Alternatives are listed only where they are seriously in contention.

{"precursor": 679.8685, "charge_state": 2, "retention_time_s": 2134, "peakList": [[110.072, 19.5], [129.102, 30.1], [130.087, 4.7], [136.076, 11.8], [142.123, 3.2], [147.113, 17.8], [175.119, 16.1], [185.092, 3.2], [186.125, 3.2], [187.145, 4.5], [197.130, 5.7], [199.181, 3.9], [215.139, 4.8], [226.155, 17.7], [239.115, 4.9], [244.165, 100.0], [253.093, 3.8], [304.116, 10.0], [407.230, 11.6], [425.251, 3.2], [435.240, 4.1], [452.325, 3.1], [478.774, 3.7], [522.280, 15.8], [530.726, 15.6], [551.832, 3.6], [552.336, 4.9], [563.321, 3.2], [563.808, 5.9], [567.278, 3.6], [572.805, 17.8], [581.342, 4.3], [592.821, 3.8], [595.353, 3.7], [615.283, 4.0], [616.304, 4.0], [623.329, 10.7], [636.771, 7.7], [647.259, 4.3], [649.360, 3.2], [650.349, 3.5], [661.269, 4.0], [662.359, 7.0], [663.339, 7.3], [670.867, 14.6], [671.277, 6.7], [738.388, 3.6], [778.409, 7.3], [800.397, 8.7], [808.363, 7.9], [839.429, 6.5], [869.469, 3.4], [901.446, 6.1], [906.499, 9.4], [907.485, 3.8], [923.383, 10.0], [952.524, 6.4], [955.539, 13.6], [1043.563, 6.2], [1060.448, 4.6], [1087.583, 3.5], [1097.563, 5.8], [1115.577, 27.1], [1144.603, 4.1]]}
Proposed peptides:
  LTTHKEELYPK | very high
Molecular formula: C62H99N15O19
Error: -1.3 ppm
Matched intensity: 65%
Backbone bonds with an ion: 10 of 10
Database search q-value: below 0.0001
Precursor neutral mass: 1357.722 Da
Order taken from the database: none
Fragment matches: 244.165 -> y2, 129.102 -> y1-H2O, 1115.577 -> b9, 110.072 -> imm(H), 147.113 -> y1, 572.805 -> y9++, 226.155 -> y2-H2O, 522.280 -> y8++, 670.867 -> p-H2O++, 136.076 -> imm(Y), 407.230 -> y3, 623.329 -> y10++, 906.499 -> y7, 778.409 -> y6, 839.429 -> b7, 952.524 -> b8, 1043.563 -> y8, 1097.563 -> b9-H2O, 197.130 -> b2-H2O, 239.115 -> internal TH, 215.139 -> b2, 130.087 -> y1-NH3, 187.145 -> a2, 581.342 -> b5, 435.240 -> b4-H2O, 1144.603 -> y9, 1087.583 -> a9, 649.360 -> y5

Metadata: Species listed for the study: Homo sapiens and Mus musculus. The proteins were cleaved with trypsin. Note that the instrument was Q Exactive.